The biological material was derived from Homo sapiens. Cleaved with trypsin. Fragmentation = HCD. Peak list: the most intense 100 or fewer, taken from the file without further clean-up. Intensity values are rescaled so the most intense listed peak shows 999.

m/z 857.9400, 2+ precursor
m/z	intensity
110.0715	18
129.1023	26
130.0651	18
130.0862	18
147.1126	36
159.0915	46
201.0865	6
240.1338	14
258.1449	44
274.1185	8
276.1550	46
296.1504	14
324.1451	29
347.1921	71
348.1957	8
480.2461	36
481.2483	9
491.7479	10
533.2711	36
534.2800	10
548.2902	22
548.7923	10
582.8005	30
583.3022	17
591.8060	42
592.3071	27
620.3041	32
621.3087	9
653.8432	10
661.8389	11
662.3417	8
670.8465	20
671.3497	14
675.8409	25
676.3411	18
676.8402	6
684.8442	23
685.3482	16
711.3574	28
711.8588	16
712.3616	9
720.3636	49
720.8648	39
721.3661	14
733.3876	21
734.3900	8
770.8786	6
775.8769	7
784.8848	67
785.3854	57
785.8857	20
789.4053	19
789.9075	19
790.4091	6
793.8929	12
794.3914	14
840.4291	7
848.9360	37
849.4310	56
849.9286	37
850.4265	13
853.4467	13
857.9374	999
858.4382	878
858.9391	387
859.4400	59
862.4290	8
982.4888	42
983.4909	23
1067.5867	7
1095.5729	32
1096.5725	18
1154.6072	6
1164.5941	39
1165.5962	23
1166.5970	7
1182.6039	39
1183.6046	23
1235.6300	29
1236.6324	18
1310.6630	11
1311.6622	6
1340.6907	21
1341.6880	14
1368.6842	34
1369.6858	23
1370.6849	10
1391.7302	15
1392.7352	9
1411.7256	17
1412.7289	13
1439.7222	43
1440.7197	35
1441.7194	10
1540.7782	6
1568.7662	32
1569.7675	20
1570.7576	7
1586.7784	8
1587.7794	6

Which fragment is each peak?
| m/z | ion |
|---|---|
| 147.1126 | y1 +K |
| 276.1550 | y2 +E |
| 347.1921 | y3 +A |
| 533.2711 | y4 +W |
| 620.3041 | y5 +S |
| 733.3876 | y6 +L |
| 862.4290 | y7 +E |
| 1235.6300 | y10 +PYL |
| 1391.7302 | y11 +R |
| 789.4053 | y12(2+) +W |
| 324.1451 | b2 +HW |
| 480.2461 | b3 +R |
| 853.4467 | b6 +PYL |
| 982.4888 | b7 +E |
| 491.7479 | b7(2+) |
| 1095.5729 | b8 +L |
| 548.2902 | b8(2+) |
| 1182.6039 | b9 +S |
| 591.8060 | b9(2+) |
| 1368.6842 | b10 +W |
| 684.8442 | b10(2+) |
| 1439.7222 | b11 +A |
| 720.3636 | b11(2+) |
| 1568.7662 | b12 +E |
| 784.8848 | b12(2+) |
| 129.1023 | y1-H2O |
| 130.0862 | y1-NH3 |
| 258.1449 | y2-H2O |
| 1164.5941 | b9-H2O |
| 582.8005 | b9-H2O(2+) |
| 675.8409 | b10-H2O(2+) |
| 711.3574 | b11-H2O(2+) |
| 775.8769 | b12-H2O(2+) |
| 296.1504 | a2 |
| 1154.6072 | a9 |
| 1340.6907 | a10 |
| 1411.7256 | a11 |
| 1540.7782 | a12 |
| 848.9360 | parent-H2O(2+) |
| 849.4310 | parent-NH3(2+) |
| 857.9374 | parent(2+) |
| 201.0865 | internal AE |
| 274.1185 | internal SW |
| 110.0715 | H immonium |
| 159.0915 | W immonium |
| 348.1957 | y3 M+1 |
| 481.2483 | b3 M+1 |
| 548.7923 | b8(2+) M+1 |
| 583.3022 | b9-H2O(2+) M+1 |
| 592.3071 | b9(2+) M+1 |
| 621.3087 | y5 M+1 |
| 676.3411 | b10-H2O(2+) M+1 |
| 676.8402 | b10-H2O(2+) M+2 |
| 685.3482 | b10(2+) M+1 |
| 711.8588 | b11-H2O(2+) M+1 |
| 712.3616 | b11-H2O(2+) M+2 |
| 720.8648 | b11(2+) M+1 |
| 721.3661 | b11(2+) M+2 |
| 734.3900 | y6 M+1 |
| 785.3854 | b12(2+) M+1 |
| 785.8857 | b12(2+) M+2 |
| 789.9075 | y12(2+) M+1 |
| 790.4091 | y12(2+) M+2 |
| 849.9286 | parent-NH3(2+) M+1 |
| 850.4265 | parent-NH3(2+) M+2 |
| 858.4382 | parent(2+) M+1 |
| 858.9391 | parent(2+) M+2 |
| 859.4400 | parent(2+) M+3 |
| 983.4909 | b7 M+1 |
| 1096.5725 | b8 M+1 |
| 1165.5962 | b9-H2O M+1 |
| 1166.5970 | b9-H2O M+2 |
| 1183.6046 | b9 M+1 |
| 1236.6324 | y10 M+1 |
| 1341.6880 | a10 M+1 |
| 1369.6858 | b10 M+1 |
| 1370.6849 | b10 M+2 |
| 1392.7352 | y11 M+1 |
| 1412.7289 | a11 M+1 |
| 1440.7197 | b11 M+1 |
| 1441.7194 | b11 M+2 |
| 1569.7675 | b12 M+1 |
| 1570.7576 | b12 M+2 |

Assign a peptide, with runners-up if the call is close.
HWRPYLELSWAEK (prob. 0.99)